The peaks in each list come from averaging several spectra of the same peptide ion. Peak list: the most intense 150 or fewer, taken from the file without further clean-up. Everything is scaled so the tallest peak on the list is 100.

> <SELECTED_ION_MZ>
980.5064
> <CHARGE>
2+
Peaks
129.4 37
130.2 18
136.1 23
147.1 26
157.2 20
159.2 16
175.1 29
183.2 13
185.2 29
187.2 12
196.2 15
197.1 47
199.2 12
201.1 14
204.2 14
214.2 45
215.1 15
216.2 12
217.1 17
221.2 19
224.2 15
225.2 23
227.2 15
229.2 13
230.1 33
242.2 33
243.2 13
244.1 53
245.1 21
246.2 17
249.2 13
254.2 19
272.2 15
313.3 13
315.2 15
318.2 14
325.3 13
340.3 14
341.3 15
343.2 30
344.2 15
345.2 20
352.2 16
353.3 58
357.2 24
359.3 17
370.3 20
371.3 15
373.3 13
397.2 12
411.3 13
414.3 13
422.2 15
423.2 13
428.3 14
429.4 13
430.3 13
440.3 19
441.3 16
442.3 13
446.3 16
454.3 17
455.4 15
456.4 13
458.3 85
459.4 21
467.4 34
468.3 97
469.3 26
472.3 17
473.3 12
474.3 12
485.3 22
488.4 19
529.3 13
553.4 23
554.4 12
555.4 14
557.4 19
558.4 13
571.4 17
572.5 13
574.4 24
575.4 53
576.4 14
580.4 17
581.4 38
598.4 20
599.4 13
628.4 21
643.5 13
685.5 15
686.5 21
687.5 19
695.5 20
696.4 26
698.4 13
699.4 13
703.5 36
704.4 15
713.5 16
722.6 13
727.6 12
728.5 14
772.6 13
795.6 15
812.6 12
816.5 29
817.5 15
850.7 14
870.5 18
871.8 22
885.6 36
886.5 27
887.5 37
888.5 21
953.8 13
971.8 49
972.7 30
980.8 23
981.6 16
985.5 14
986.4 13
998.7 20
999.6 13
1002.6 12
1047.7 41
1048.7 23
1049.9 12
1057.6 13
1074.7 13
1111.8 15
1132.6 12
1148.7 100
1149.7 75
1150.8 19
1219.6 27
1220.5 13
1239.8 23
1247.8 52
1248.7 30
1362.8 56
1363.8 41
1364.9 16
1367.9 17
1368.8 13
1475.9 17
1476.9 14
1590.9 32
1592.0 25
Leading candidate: QLQDLDVTC[+57.0215]ALQSELVK
Conf.: confident
Mods: carbamidomethylation on C9
Elemental formula: C83H142N22O30S
Peaks accounted for:
- y1, 147.1
- a2, 214.2
- b2-H2O, 224.2
- b2-NH3, 225.2
- b2, 242.2
- y3-H2O, 341.3
- b3-H2O, 352.2
- b3-NH3, 353.3
- y3, 359.3
- b3, 370.3
- b4-H2O, 467.4
- b4-NH3, 468.3
- b4-NH3 13C, 469.3
- b4, 485.3
- y4, 488.4
- y5-H2O, 557.4
- y5, 575.4
- y5 13C, 576.4
- b5-H2O, 580.4
- b5-NH3, 581.4
- b5, 598.4
- a6 or y6-H2O, 685.5
- y6-NH3, 686.5
- b6-H2O, 695.5
- b6-NH3, 696.4
- y6, 703.5
- y6 13C, 704.4
- b6, 713.5
- b7, 812.6
- y7, 816.5
- y7 13C, 817.5
- y8-NH3, 870.5
- y8, 887.5
- y8 13C, 888.5
- precursor-H2O++, 971.8
- y9, 1047.7
- y9 13C, 1048.7
- y10, 1148.7
- y10 13C, 1149.7
- y11, 1247.8
- y11 13C, 1248.7
- y12, 1362.8
- y12 13C, 1363.8
- y13, 1475.9
- y13 13C, 1476.9
- y14, 1590.9
- y14 13C, 1592.0

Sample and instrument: Species: Zea mays. Fragmentation = HCD. The fragment scans are low resolution (about ±0.5 m/z).